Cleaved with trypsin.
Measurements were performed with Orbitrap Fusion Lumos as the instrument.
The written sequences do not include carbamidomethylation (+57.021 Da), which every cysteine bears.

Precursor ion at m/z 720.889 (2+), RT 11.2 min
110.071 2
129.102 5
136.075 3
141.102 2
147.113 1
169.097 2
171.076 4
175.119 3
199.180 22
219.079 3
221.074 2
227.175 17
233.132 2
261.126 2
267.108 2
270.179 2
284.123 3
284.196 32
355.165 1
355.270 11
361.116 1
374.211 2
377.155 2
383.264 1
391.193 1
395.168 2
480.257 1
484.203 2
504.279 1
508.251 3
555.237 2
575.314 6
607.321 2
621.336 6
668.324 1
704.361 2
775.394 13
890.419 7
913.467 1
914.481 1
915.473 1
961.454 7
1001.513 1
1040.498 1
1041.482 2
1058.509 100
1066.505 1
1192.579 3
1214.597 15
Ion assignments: 175.119 -> y1 +R; 391.193 -> y3 +SE; 504.279 -> y4 +L; 575.314 -> y5 +A; 704.361 -> y6 +E; 775.394 -> y7 +A; 890.419 -> y8 +D; 961.454 -> y9 +A; 1058.509 -> y10 +P; 1214.597 -> y12 +GV; 227.175 -> b2 +LI; 284.196 -> b3 +G; 383.264 -> b4 +V; 1040.498 -> y10-H2O; 1041.482 -> y10-NH3; 199.180 -> a2; 355.270 -> a4; 141.102 -> internal PA-CO; 169.097 -> internal PA; 270.179 -> internal IGV; 284.123 -> internal PAD; 484.203 -> internal PADAE; 555.237 -> internal PADAEA
Best hit: LIGVPADAEALSER (99%)
Molecular formula: C62H105N17O22; Cleavages seen: 11 of 13; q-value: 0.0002; Measured neutral mass: 1439.763 Da; Order not shown by the fragments: S12-E13